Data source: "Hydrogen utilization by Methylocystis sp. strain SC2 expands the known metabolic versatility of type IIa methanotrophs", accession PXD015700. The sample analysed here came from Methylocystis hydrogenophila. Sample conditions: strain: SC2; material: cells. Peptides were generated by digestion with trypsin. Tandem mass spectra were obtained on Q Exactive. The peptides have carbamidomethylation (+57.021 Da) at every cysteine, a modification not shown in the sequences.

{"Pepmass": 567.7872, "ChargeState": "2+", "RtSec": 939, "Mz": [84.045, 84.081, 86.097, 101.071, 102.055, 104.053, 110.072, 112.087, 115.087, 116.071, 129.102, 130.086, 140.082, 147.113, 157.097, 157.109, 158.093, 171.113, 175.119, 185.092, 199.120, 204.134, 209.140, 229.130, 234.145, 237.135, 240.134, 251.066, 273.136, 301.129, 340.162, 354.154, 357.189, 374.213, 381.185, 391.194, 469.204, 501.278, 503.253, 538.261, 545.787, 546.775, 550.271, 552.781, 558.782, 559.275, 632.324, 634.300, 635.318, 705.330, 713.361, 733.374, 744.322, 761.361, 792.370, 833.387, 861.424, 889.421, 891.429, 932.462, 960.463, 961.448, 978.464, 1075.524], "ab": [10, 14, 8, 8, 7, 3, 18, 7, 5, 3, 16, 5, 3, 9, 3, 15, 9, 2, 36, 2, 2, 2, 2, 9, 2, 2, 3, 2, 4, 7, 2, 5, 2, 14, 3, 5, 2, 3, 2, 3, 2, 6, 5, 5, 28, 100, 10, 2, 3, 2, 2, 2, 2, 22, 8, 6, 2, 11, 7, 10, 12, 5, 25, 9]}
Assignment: RSVSAMEQAR (confidence 99%)
Chemical formula: C44H79N17O16S; Theoretical neutral mass: 1133.5611 Da; Bonds covered: 9 of 9; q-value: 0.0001; Order taken from the database: none
Fragment assignments: 175.119 = y1, 374.213 = y3, 503.253 = y4, 634.300 = y5, 705.330 = y6, 792.370 = y7, 891.429 = y8, 978.464 = y9, 501.278 = b5, 632.324 = b6, 761.361 = b7, 381.185 = b7 2+, 889.421 = b8, 960.463 = b9, 157.109 = y1-H2O, 158.093 = y1-NH3, 229.130 = y2-NH3, 357.189 = y3-NH3, 961.448 = y9-NH3, 744.322 = b7-NH3, 861.424 = a8, 932.462 = a9, 558.782 = prec-H2O 2+, 559.275 = prec-NH3 2+, 84.045 = immonium E-H2O, 101.071 = immonium Q, 102.055 = immonium E, 104.053 = immonium M, 112.087 = immonium R-NH3